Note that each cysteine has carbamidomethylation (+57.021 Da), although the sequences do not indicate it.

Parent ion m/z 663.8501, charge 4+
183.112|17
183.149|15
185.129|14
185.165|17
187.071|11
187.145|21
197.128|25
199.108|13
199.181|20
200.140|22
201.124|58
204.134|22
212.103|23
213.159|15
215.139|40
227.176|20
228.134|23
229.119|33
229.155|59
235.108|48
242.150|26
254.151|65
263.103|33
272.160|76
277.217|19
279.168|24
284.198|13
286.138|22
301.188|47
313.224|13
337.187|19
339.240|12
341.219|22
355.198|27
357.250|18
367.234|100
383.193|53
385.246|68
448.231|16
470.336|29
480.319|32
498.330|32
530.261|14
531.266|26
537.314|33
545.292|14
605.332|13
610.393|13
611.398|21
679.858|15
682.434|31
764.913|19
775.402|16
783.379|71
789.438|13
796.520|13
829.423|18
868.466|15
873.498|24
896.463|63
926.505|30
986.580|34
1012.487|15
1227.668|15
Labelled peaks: none made
Proposed peptides: no peptide assigned

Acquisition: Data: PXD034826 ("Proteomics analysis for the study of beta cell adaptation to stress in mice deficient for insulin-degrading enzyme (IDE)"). The analysed material came from Mus musculus. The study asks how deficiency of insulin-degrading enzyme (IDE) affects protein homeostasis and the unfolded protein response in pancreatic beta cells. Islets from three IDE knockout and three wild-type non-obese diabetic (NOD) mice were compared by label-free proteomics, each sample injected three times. Experimental condition: strain: NOD; material: pancreatic islets. Protease: trypsin. Acquired on timsTOF. Multiply charged fragments may be listed at their singly charged m/z, since the data were charge-deconvoluted.